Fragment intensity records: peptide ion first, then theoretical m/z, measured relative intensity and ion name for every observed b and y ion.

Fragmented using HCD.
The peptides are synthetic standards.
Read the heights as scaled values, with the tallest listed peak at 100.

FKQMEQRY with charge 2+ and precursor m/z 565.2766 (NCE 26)
182.081  5 y1
276.171  42 b2
338.182  3 y2
404.229  16 b3
427.695  2 y6 2+
466.241  15 y3
474.740  10 b7 2+
491.742  24 y7 2+
535.270  3 b4
595.283  12 y4
664.312  5 b5
726.324  35 y5
854.383  100 y6
982.477  2 y7

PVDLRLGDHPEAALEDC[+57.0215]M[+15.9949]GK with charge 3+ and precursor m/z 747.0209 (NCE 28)
147.113  9 y1
197.128  5 b2
204.134  16 y2
312.155  8 b3
351.170  3 y3
433.740  2 b8 2+
502.270  28 b9 2+
511.200  21 y4
550.796  7 b10 2+
615.317  55 b11 2+
618.765  100 y11 2+
626.227  12 y5
650.836  37 b12 2+
686.354  44 b13 2+
742.896  18 b14 2+
755.270  23 y6
807.418  15 b15 2+
864.931  28 b16 2+
866.473  43 b8
868.354  24 y7
939.391  22 y8
964.454  4 y17 2+
1003.532  98 b9
1010.428  29 y9
1021.967  11 y18 2+
1139.471  11 y10
1236.524  18 y11

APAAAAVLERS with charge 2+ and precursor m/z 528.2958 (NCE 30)
106.050  3 y1
169.097  61 b2
240.134  65 b3
262.151  7 y2
311.171  54 b4
382.208  34 b5
391.194  11 y3
453.246  14 b6
475.775  6 b10 2+
492.777  100 y10 2+
504.278  31 y4
552.314  5 b7
603.346  40 y5
674.383  70 y6
745.420  74 y7
816.457  63 y8
887.495  74 y9
984.547  5 y10

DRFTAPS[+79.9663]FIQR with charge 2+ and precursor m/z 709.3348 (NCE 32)
175.119  96 y1
272.135  43 b2
303.178  30 y2
416.262  18 y3
419.204  12 b3
520.251  19 b4
563.330  51 y4
591.289  100 b5
827.381  11 y6

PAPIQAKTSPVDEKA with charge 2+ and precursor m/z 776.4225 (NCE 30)
169.097  19 b2
218.150  16 y2
266.150  7 b3
347.193  19 y3
379.234  6 b4
462.219  7 y4
507.293  4 b5
561.288  3 y5
578.330  7 b6
587.309  6 y11 2+
643.851  3 y12 2+
658.341  12 y6
692.378  100 y13 2+
706.425  4 b7
727.896  17 y14 2+
731.899  12 b14 2+
745.373  9 y7
807.472  3 b8
846.420  10 y8
894.504  7 b9
974.515  8 y9
1045.552  13 y10
1090.625  3 b11
1173.611  8 y11
1205.652  9 b12
1286.695  5 y12
1334.695  5 b13
1383.748  7 y13

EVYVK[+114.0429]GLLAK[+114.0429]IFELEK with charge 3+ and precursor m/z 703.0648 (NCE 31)
147.113  25 y1
229.118  42 b2
276.155  15 y2
389.239  21 y3
392.182  14 b3
491.250  4 b4
510.790  27 y7 2+
518.282  24 y4
546.308  34 y8 2+
602.850  21 y9 2+
659.392  14 y10 2+
665.350  58 y5
687.903  13 y11 2+
778.435  64 y6
808.972  100 y12 2+
858.506  49 y13 2+
903.493  6 b7
940.038  56 y14 2+
989.572  6 y15 2+
1020.572  30 y7
1087.615  5 b9
1091.609  38 y8
1204.694  13 y9
1317.778  4 y10
1374.799  13 y11

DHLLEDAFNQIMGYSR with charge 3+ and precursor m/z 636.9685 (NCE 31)
175.119  8 y1
253.093  16 b2
262.151  5 y2
307.142  3 y5 2+
362.169  2 b6 2+
366.177  15 b3
397.688  2 b7 2+
425.214  5 y3
471.222  2 b8 2+
479.261  9 b4
482.236  41 y4
528.243  2 b9 2+
592.273  8 b10 2+
608.304  9 b5
613.276  100 y5
723.331  19 b6
726.360  37 y6
794.368  52 b7
854.419  11 y7
941.436  20 b8
968.462  8 y8
1055.479  6 b9
1183.538  13 b10

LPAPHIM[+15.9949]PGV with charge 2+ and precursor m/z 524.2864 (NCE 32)
118.086  3 y1
175.108  3 y2
211.144  12 b2
258.650  1 b5 2+
272.160  100 y3
282.181  5 b3
315.192  2 b6 2+
388.710  12 b7 2+
419.196  11 y4
465.747  8 b9 2+
467.744  33 y9 2+
516.293  19 b5
629.377  9 b6
669.339  6 y6
766.392  25 y7
776.412  37 b7
837.429  15 y8
930.487  2 b9
934.482  19 y9

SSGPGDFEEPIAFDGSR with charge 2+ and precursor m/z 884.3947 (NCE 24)
175.119  4 y1
262.151  1 y2
319.172  19 y3
329.146  1 b4
386.167  3 b5
434.199  18 y4
501.194  16 b6
581.268  21 y5
648.262  10 b7
652.305  27 y6
765.389  3 y7
768.852  74 y14 2+
777.305  11 b8
797.363  95 y15 2+
840.879  6 y16 2+
862.442  100 y8
906.348  24 b9
991.484  34 y9
1116.484  7 b11
1120.527  33 y10
1187.521  5 b12
1267.595  27 y11
1334.590  4 b13
1382.622  7 y12
1439.644  4 y13
1449.617  3 b14
1536.697  2 y14
1593.718  1 y15

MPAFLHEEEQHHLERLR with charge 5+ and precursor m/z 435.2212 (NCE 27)
175.119  8 y1
222.656  3 y3 2+
275.168  8 y6 3+
320.854  3 y7 3+
343.719  7 y5 2+
412.248  33 y6 2+
480.778  14 y7 2+
492.583  4 y11 3+
538.269  100 y12 3+
544.807  12 y8 2+
575.964  37 y13 3+
609.329  22 y9 2+
624.987  53 y14 3+
648.666  95 y15 3+
673.850  36 y10 2+
738.371  68 y11 2+
806.901  40 y12 2+
863.443  15 y13 2+

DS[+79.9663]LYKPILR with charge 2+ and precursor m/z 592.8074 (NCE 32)
175.119  12 y1
288.203  2 y2
313.721  3 y5 2+
395.253  3 y6 2+
396.117  1 b3
401.287  1 y3
451.795  3 y7 2+
498.340  100 y4
626.435  41 y5
789.498  47 y6
902.582  1 y7

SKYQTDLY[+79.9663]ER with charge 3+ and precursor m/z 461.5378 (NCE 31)
175.119  19 y1
216.134  17 b2
304.162  31 y2
330.641  13 y4 2+
362.169  1 b6 2+
379.198  7 b3
507.256  6 b4
547.191  100 y3
648.287  1 y9 2+
660.275  61 y4
723.331  14 b6
775.302  30 y5
876.350  10 y6